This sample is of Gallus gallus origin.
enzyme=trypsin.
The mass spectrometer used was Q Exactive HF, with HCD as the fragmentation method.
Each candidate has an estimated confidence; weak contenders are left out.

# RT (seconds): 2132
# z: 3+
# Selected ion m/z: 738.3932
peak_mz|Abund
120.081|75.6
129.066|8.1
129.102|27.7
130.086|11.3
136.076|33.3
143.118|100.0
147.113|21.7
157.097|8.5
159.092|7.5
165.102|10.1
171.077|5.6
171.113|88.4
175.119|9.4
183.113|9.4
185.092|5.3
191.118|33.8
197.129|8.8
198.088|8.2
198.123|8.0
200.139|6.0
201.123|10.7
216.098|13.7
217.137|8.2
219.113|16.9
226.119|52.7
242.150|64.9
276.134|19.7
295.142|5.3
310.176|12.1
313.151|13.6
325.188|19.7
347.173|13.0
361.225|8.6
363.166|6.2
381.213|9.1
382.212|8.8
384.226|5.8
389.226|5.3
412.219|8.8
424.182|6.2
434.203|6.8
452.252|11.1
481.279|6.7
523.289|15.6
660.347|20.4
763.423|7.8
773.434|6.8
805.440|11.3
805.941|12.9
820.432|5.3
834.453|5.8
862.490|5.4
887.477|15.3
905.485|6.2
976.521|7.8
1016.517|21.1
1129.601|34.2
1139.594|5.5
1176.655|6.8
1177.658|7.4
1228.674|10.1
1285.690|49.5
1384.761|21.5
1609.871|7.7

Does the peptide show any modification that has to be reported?
None.

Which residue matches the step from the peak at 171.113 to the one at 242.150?
They sit 71.037 apart, and that matches alanine (A) (residue mass 71.037).

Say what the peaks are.
147.113 → y1
310.176 → y2
381.213 → y3
452.252 → y4
523.289 → y5
660.347 → y6
773.434 → y7
887.477 → y8
1016.517 → y9
1129.601 → y10
1228.674 → y11
1285.690 → y12
1384.761 → y13
1609.871 → y15
805.440 → y15(2+)
171.113 → b2
242.150 → b3
129.102 → y1-18
130.086 → y1-17
143.118 → a2
157.097 → VG internal
185.092 → SP internal
191.118 → AF-28 internal
198.088 → QS-18 internal
198.123 → PQ-28 internal
216.098 → QS internal
219.113 → AF internal
226.119 → PQ internal
276.134 → FQ internal
295.142 → QSP-18 internal
313.151 → QSP internal
325.188 → PQV internal
347.173 → AFQ internal
363.166 → FQS internal
382.212 → PQVG internal
384.226 → QVGV internal
412.219 → SPQV internal
434.203 → AFQS internal
481.279 → PQVGV internal
120.081 → F immonium
136.076 → Y immonium
805.941 → y15(2+) M+1

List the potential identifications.
AVAFQSPQVGVLENLHAAAYK
Estimated probability: 0.99
Next best: none found

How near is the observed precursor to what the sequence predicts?
Taking 738.3953 as the calculated m/z, the error equals -2.8 ppm.

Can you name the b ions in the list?
b2 and b3.

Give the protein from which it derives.
Cytochrome b-c1 complex subunit 2, mitochondrial (UQCRC2, A0A8V0YZL1), residues 200 to 220 (shared; other genes: 1).

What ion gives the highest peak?
What appears at m/z 143.118 is a2, namely the first 2 residues (AV), charge 1+, minus CO.